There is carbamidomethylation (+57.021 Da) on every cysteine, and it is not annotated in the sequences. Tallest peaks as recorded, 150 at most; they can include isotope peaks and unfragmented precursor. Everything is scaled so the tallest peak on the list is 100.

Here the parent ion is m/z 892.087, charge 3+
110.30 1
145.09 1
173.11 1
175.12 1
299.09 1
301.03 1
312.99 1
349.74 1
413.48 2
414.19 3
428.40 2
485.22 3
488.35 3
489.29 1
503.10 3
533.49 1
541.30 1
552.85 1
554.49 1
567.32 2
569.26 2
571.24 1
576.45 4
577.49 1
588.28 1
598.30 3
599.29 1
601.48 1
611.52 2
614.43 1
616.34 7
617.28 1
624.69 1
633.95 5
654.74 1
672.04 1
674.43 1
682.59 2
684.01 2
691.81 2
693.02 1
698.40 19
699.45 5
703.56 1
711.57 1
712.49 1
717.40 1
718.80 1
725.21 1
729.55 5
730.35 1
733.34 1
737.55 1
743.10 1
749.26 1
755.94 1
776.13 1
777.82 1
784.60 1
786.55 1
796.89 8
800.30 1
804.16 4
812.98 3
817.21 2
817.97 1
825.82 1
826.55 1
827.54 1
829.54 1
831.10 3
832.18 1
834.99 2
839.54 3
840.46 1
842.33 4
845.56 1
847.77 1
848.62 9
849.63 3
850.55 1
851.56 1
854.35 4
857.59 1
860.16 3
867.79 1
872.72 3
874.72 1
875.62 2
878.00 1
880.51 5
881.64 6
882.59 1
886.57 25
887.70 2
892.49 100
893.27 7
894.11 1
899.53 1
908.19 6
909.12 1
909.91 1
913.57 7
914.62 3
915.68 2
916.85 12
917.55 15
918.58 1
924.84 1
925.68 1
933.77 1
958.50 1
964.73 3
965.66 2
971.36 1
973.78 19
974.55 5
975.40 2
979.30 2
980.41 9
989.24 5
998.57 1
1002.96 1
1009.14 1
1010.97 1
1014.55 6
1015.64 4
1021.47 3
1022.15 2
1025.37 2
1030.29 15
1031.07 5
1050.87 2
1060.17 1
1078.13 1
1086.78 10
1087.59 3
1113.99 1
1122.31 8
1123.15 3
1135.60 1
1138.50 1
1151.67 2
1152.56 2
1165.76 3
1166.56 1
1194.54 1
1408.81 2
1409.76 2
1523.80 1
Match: DGDGSALIIHANEDDHTSQPIGGAGAR
How sure: high, 99%
Other contenders: none found
Elemental formula: C109H172N36O43
Monoisotopic mass: 2673.2379 Da
Share of listed intensity explained: 47%
Observed mass: 2673.239 Da
Fragment ions:
| m/z | ion |
|---|---|
| 173.11 | b2 |
| 175.12 | y1 |
| 485.22 | b6-H2O |
| 488.35 | y6 |
| 489.29 | y6+i |
| 503.10 | b6 |
| 576.45 | y12(2+) |
| 598.30 | b7-H2O |
| 599.29 | b7-H2O+i |
| 601.48 | y7 |
| 616.34 | b7 |
| 617.28 | b7+i |
| 633.95 | y13(2+) |
| 682.59 | y14-H2O(2+) |
| 698.40 | y8 |
| 699.45 | y8+i |
| 729.55 | b8 |
| 755.94 | y15(2+) |
| 796.89 | y24(3+) |
| 804.16 | y16-H2O(2+) |
| 812.98 | y16(2+) |
| 826.55 | y9 |
| 831.10 | b16(2+) |
| 839.54 | y17-H2O(2+) |
| 842.33 | b9 |
| 848.62 | y17(2+) |
| 872.72 | b17-H2O(2+) |
| 881.64 | b17(2+) |
| 886.57 | precursor-H2O(3+) |
| 908.19 | y18-H2O(2+) |
| 913.57 | y10 |
| 914.62 | y10+i |
| 916.85 | y18(2+) |
| 964.73 | y19-H2O(2+) |
| 973.78 | y19(2+) |
| 980.41 | b19-H2O(2+) or b19-NH3(2+) |
| 989.24 | b19(2+) |
| 1014.55 | y11 |
| 1015.64 | y11+i |
| 1030.29 | y20(2+) |
| 1086.78 | y21(2+) |
| 1122.31 | y22(2+) |
| 1151.67 | y12 |
| 1152.56 | y12+i |
| 1165.76 | y23(2+) |
| 1408.81 | b14 |
| 1523.80 | b15 |

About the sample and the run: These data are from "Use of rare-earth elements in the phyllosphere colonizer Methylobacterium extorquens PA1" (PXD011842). This sample is of Methylorubrum extorquens PA1 origin. Conditions of this sample: strain: PA1; material: bacterial cells; setting: in planta (Arabidopsis thaliana phyllosphere). Protein cleavage by trypsin. Recorded with HCD fragmentation (instrument: Orbitrap Fusion). MS2 resolution: low (0.5 m/z tolerance).